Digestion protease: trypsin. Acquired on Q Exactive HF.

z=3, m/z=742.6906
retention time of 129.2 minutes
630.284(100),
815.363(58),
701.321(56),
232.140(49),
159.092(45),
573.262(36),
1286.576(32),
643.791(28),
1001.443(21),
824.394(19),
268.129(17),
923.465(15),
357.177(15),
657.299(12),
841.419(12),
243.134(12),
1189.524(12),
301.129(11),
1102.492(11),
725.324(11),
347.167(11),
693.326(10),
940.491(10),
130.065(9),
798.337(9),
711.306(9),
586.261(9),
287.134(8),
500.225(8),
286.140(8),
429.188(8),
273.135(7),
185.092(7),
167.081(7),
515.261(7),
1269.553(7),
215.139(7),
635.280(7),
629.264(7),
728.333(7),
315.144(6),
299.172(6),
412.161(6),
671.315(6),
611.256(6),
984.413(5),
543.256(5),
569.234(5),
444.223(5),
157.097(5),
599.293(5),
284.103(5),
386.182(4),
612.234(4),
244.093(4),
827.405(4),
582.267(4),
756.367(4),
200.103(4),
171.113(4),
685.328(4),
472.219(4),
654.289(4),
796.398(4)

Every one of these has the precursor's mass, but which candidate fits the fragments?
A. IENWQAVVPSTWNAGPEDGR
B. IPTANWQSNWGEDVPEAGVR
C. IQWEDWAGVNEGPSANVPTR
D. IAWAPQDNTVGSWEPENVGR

Choose A, IENWQAVVPSTWNAGPEDGR. The number of matched b and y ions is 19 for A, 0 for B, 0 for C and 1 for D.

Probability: 99%
Fragment matches:
y2 232.140
y3 347.167
y5 573.262
y5²⁺ 287.134
y6 630.284
y7 701.321
y8 815.363
y9 1001.443
y10 1102.492
y11 1189.524
y12 1286.576
y12²⁺ 643.791
y13²⁺ 693.326
b2 243.134
b3 357.177
b4 543.256
b5 671.315
b7 841.419
b8 940.491
y8-NH3 798.337
y9-NH3 984.413
y11-H2O²⁺ 586.261
y12-NH3 1269.553
y12-NH3²⁺ 635.280
b5-NH3 654.289
b6-NH3 725.324
b7-NH3 824.394
b8-NH3 923.465
a2 215.139
a4 515.261
int PS-CO 157.097
int PS-H2O 167.081
int AV 171.113
int PS 185.092
int QA 200.103
int EN 244.093
int PST-H2O 268.129
int NW-CO 273.135
int PST 286.140
int QAV 299.172
int NW 301.129
int WQ 315.144
int WQA 386.182
int NWQ 429.188
int PSTW 472.219
int NWQA 500.225
int PSTWNA 657.299
W immonium 159.092